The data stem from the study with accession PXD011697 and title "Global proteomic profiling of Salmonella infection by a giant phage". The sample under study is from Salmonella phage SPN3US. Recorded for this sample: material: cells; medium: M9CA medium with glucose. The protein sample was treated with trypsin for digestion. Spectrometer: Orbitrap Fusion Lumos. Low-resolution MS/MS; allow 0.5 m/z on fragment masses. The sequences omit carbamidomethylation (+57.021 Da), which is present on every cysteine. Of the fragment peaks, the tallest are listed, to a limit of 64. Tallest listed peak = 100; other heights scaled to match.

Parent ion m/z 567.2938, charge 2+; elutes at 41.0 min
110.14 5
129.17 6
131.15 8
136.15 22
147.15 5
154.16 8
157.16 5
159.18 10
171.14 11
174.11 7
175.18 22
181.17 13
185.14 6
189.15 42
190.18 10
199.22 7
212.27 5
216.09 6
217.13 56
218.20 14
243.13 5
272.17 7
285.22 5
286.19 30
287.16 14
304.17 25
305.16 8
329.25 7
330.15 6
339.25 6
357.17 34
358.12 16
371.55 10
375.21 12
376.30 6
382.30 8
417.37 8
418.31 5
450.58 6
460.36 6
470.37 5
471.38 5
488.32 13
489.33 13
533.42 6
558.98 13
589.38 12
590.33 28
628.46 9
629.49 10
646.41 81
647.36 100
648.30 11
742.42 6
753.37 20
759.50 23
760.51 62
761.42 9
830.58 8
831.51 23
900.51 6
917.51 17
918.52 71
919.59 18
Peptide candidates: {"SQ[+0.9840]SALGTAIER": "moderate, 80%"}
Precursor neutral mass: 1132.573 Da
Fragment ions: y1-18 = 157.16; y1 = 175.18; a2 = 189.15; b2-18 = 199.22; b2 = 217.13; b3-18 or y2-18 = 286.19; b3 or y2 = 304.17; b4-18 = 357.17; b4 = 375.21; y3 = 417.37; a5 = 460.36; y4 or b5 = 488.32; y5 = 589.38; y6-18 or b7-18 = 628.46; y6 = 646.41; y7-17 = 742.42; y7 = 759.50; y8 or b9 = 830.58; y9-17 = 900.51; y9 = 917.51